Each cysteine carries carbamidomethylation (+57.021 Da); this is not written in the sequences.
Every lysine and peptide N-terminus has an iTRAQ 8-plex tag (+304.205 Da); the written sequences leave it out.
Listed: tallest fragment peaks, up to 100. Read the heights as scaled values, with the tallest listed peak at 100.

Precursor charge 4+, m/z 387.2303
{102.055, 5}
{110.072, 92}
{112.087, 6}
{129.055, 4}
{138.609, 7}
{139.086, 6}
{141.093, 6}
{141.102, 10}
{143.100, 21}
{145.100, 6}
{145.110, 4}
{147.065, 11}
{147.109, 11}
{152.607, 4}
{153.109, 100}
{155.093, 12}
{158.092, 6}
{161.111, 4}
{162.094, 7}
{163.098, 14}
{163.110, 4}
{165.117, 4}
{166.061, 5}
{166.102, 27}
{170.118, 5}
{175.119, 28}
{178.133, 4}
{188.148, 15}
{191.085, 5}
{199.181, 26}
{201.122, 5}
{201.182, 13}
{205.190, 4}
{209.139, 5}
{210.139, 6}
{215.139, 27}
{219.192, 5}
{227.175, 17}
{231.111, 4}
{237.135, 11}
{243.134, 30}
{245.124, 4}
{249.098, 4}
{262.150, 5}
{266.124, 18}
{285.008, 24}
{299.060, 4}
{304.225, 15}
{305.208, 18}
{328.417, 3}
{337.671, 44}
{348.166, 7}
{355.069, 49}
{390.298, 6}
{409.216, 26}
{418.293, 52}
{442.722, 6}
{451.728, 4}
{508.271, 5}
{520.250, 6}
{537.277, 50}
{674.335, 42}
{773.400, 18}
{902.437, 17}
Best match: LILEVHQFSR (prob. 99%)
PTMs: only the fixed ones
Elemental formula: C64[13C]7H116N19[15N]O18
Theoretical neutral mass: 1544.8982 Da
Mass error: -3.9 ppm
Backbone bonds with an ion: 9 of 9
Assigned peaks: y1 at 175.119, y2 at 262.150, y3 at 409.216, y4 at 537.277, y5 at 674.335, y5²⁺ at 337.671, y6 at 773.400, y7 at 902.437, y7²⁺ at 451.728, y8²⁺ at 508.271, b1 at 418.293, y1-NH3 at 158.092, y2-NH3 at 245.124, y4-NH3 at 520.250, y7-H2O²⁺ at 442.722, a1 at 390.298, internal-IL-CO at 199.181, internal-VH-CO at 209.139, internal-LE-CO at 215.139, internal-IL at 227.175, internal-VH at 237.135, internal-LE at 243.134, internal-HQ at 266.124, immonium E at 102.055, immonium H at 110.072, immonium R-NH3 at 112.087

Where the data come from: For digestion, trypsin was used. MS used: Q Exactive.